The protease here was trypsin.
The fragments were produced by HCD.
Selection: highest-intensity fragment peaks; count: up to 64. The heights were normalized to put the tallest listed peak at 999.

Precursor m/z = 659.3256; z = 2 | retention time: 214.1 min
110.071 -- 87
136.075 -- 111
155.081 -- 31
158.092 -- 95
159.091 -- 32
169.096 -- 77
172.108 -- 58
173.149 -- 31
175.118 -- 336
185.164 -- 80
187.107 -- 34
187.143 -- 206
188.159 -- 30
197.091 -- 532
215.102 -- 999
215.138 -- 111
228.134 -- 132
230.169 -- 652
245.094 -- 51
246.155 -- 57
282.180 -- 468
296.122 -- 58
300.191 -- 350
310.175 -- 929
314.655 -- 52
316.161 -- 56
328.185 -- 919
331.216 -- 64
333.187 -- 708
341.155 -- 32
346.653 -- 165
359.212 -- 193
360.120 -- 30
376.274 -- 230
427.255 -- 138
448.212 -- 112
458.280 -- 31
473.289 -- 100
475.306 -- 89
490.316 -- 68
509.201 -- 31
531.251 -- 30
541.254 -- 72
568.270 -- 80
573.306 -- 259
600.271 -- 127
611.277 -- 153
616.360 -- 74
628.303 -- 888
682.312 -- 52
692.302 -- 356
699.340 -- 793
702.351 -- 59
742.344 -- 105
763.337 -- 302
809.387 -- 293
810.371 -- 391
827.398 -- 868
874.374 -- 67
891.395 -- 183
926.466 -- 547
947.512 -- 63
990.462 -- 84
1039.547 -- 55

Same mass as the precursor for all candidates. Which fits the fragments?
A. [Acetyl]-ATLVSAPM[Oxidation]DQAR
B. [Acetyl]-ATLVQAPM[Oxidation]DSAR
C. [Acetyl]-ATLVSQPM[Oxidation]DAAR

The answer is B. Number of matched b and y ions: 7 for A, 12 for B and 7 for C.

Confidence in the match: almost certain
Annotated peaks: y1 at 175.118; y2 at 246.155; y3 at 333.187; y4 at 448.212; y6 at 692.302; y6++ at 346.653; y7 at 763.337; y8 at 891.395; y9 at 990.462; b2 at 215.102; b3 at 328.185; b4 at 427.255; y1-NH3 at 158.092; y3-NH3 at 316.161; y5-CH4SO at 531.251; y6-CH4SO at 628.303; y6-CH4SO++ at 314.655; y7-CH4SO at 699.340; y8-CH4SO at 827.398; y8-NH3 at 874.374; y9-CH4SO at 926.466; y10-CH4SO at 1039.547; b2-H2O at 197.091; b3-H2O at 310.175; a2 at 187.107; a3 at 300.191; internal AP at 169.096; internal TL-CO at 187.143; internal TL at 215.138; internal VQ at 228.134; internal PM[Oxidation] at 245.094; internal PM[Oxidation]D at 360.120